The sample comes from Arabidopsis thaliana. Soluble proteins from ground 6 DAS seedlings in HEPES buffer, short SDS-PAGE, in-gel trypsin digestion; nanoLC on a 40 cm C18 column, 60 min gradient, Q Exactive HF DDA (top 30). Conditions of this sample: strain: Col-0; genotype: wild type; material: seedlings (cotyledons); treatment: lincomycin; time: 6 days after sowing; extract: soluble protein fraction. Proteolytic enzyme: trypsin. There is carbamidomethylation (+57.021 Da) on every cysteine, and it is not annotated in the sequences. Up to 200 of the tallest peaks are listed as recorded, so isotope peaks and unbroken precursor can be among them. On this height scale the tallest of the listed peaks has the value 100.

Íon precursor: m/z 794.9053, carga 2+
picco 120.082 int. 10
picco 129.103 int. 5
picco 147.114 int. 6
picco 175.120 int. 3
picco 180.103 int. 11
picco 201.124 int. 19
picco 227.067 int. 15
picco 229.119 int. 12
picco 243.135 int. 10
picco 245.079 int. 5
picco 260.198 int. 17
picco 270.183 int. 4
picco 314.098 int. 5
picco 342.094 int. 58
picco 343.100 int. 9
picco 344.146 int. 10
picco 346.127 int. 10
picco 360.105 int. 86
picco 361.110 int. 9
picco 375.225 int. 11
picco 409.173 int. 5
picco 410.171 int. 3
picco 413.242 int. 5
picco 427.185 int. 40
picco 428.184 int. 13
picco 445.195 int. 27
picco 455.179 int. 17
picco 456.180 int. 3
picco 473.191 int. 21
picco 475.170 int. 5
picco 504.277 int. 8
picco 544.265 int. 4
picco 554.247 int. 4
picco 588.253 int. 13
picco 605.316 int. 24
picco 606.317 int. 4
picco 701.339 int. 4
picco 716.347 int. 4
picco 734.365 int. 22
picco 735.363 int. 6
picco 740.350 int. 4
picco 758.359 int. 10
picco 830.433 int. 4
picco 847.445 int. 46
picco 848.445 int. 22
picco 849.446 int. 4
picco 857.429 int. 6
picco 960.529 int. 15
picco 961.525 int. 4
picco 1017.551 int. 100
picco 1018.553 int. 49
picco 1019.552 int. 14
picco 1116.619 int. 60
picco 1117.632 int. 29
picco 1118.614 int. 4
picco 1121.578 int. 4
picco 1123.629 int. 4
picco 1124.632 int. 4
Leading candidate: EDDIVGILETEDIK 99%
Mods: none; Molecular formula: C68H113N15O28; Calculated mass: 1587.7879 Da; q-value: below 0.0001; Taxon: Arabidopsis thaliana
Annotation: 147.114 [y1], 260.198 [y2], 375.225 [y3], 605.316 [y5], 734.365 [y6], 847.445 [y7], 960.529 [y8], 1017.551 [y9], 1116.619 [y10], 245.079 [b2], 360.105 [b3], 473.191 [b4], 129.103 [y1-18], 716.347 [y6-18], 227.067 [b2-18], 342.094 [b3-18], 455.179 [b4-18], 554.247 [b5-18], 445.195 [a4], 201.124 [internal DI-28], 229.119 [internal DI], 243.135 [internal LE], 270.183 [internal IVG], 344.146 [internal DDI], 346.127 [internal TED], 413.242 [internal GILE], 475.170 [internal ETED], 343.100 [b3-18 iso1], 361.110 [b3 iso1], 456.180 [b4-18 iso1], 606.317 [y5 iso1], 735.363 [y6 iso1], 848.445 [y7 iso1], 849.446 [y7 iso2], 961.525 [y8 iso1], 1018.553 [y9 iso1], 1019.552 [y9 iso2], 1117.632 [y10 iso1]